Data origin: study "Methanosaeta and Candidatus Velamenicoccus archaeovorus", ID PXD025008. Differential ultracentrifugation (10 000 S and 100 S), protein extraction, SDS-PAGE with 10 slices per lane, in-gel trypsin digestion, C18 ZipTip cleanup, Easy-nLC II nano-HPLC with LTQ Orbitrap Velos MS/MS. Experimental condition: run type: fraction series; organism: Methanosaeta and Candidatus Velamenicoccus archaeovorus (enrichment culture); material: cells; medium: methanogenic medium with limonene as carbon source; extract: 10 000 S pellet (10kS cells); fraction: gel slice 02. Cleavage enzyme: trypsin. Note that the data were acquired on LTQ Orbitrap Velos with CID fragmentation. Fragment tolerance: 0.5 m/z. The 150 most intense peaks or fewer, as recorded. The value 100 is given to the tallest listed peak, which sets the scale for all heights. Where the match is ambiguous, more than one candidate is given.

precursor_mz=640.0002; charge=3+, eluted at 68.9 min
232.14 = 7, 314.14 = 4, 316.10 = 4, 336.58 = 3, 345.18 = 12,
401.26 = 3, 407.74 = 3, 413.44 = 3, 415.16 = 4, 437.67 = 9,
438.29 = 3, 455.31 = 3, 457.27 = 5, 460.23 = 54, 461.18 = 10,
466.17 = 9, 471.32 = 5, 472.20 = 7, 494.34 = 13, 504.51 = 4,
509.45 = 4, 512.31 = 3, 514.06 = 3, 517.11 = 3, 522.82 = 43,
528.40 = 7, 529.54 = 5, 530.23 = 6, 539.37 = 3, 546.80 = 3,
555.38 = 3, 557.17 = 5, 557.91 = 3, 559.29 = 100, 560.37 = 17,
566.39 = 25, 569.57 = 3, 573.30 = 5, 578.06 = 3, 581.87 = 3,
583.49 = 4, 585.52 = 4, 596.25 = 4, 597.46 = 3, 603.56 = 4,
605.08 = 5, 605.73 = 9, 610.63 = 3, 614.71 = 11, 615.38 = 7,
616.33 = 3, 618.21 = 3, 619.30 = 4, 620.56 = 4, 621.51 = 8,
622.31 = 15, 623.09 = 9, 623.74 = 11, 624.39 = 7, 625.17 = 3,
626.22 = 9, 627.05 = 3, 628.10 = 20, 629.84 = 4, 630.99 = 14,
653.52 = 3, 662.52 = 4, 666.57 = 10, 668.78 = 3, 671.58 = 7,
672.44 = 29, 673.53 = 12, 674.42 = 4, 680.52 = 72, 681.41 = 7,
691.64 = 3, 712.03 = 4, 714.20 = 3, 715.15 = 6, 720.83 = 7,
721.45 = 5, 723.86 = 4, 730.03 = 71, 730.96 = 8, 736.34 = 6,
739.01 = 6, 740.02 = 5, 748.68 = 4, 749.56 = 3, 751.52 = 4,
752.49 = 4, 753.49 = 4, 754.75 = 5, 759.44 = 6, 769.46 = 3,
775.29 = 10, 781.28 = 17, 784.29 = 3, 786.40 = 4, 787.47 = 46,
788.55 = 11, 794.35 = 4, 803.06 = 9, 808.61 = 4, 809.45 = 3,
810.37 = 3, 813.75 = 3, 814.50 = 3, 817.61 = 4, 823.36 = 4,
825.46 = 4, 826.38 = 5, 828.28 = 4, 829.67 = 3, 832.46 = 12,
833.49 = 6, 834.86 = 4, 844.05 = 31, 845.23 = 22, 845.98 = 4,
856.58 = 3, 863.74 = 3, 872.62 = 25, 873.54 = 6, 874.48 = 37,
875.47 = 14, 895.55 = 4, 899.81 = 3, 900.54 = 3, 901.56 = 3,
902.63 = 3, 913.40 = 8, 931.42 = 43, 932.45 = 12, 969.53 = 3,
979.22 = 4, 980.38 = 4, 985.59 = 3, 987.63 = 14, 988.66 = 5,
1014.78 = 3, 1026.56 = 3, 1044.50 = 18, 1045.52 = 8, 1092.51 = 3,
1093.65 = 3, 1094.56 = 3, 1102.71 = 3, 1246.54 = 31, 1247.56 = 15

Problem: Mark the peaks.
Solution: y(2) +GR = 232.14; y(3) +L = 345.18; y(4) +D = 460.23; y(5) +V = 559.29; y(6) +I = 672.44; y(7) +D = 787.47; y(8) +S = 874.48; y(8)++ = 437.67; y(9) +I = 987.63; y(9)++ = 494.34; y(16)++ = 803.06; b(4) = 314.14; b(5) +S = 401.26; b(6) +A = 472.20; b(7) +T = 573.30; b(10) +TSA = 832.46; b(11) +V = 931.42; b(11)++ = 466.17; b(12) +I = 1044.50; b(12)++ = 522.82; b(13)++ +S = 566.39; b(14) +D = 1246.54; b(14)++ = 623.74; b(15)++ +I = 680.52; b(16)++ +V = 730.03; b(18)++ +DL = 844.05; b(19)++ +G = 872.62; y(7)-H2O = 769.46; y(4) iso1 = 461.18; y(5) iso1 = 560.37; y(7) iso1 = 788.55; b(10) iso1 = 833.49; y(8) iso1 = 875.47; b(11) iso1 = 932.45; y(9) iso1 = 988.66; b(12) iso1 = 1045.52; b(14) iso1 = 1247.56

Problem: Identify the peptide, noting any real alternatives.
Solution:
1) GAGQSATTSAVISDIVDLGR (0.99)

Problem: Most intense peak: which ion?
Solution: mz=559.29; ion=y(5); description=the last 5 residues (VDLGR), charge 1+

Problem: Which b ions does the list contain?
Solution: b4, b5, b6, b7, b10, b11, b12, b13, b14, b15, b16, b18 and b19.

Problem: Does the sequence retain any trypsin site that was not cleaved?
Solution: No, none.

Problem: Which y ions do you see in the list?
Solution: y2, y3, y4, y5, y6, y7, y8, y9 and y16.